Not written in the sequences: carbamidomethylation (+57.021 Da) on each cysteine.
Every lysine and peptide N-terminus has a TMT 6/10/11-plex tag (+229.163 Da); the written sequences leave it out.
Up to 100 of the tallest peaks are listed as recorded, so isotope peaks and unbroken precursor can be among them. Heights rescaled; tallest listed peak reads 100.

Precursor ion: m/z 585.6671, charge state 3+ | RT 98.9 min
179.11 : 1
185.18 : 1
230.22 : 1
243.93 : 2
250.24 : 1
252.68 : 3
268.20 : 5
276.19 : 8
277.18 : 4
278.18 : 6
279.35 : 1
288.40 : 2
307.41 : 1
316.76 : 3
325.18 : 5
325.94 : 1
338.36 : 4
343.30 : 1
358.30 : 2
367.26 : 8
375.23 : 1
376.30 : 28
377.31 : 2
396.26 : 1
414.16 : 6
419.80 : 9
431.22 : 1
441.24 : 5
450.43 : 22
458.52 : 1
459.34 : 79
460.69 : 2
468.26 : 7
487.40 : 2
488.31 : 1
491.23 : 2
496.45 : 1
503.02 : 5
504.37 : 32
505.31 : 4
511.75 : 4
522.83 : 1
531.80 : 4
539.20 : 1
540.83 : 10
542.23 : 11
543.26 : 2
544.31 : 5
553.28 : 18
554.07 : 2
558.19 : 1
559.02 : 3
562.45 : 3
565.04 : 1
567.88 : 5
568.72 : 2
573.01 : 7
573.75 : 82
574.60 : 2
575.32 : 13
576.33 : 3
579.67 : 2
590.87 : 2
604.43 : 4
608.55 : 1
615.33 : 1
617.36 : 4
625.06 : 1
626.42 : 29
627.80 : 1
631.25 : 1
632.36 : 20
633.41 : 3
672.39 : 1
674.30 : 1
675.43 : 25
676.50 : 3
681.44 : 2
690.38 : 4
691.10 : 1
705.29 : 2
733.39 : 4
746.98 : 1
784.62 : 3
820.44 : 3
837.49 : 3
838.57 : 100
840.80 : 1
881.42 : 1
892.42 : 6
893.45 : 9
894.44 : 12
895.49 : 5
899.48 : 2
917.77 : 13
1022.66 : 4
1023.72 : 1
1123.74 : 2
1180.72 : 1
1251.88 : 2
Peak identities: 252.68 y2++; 288.40 y3++; 316.76 y4++; 367.26 y5++; 376.30 y1; 419.80 b5++; 450.43 y7-H2O++; 459.34 y7++; 468.26 b6++; 504.37 y2; 505.31 y2 M+1; 511.75 b7++; 540.83 y8++; 553.28 b8-H2O++; 562.45 b8++; 575.32 y3; 604.43 b3; 617.36 b10-H2O++; 626.42 b10++; 632.36 y4; 633.41 y4 M+1; 675.43 b4; 676.50 b4 M+1; 733.39 y5; 838.57 b5; 917.77 y7; 1022.66 b7; 1023.72 b7 M+1; 1123.74 b8
Peptide matches: {"FNIAYPSTGAQK": 0.99}
Molecular formula: C75[13C]8H129N17[15N]2O22; Precursor mass error: +1.5 ppm; Intensity explained: 63%; Backbone bonds with an ion: 9 of 11; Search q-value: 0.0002; Protein match: 40S ribosomal protein S6 (PAPYR_10162, A0ABQ8UC79); Protein positions: 3-14; Neutral mass: 1753.979 Da

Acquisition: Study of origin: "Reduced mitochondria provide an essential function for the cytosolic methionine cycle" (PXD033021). The sample analysed here came from Paratrimastix pyriformis. Sample conditions: material: cells; tmt channels: differential centrifugation subcellular fractions (LOPIT). Proteins were subjected to digestion with trypsin. Note that the data were acquired on Orbitrap Fusion with CID fragmentation. The fragment scans are low resolution (about ±0.5 m/z).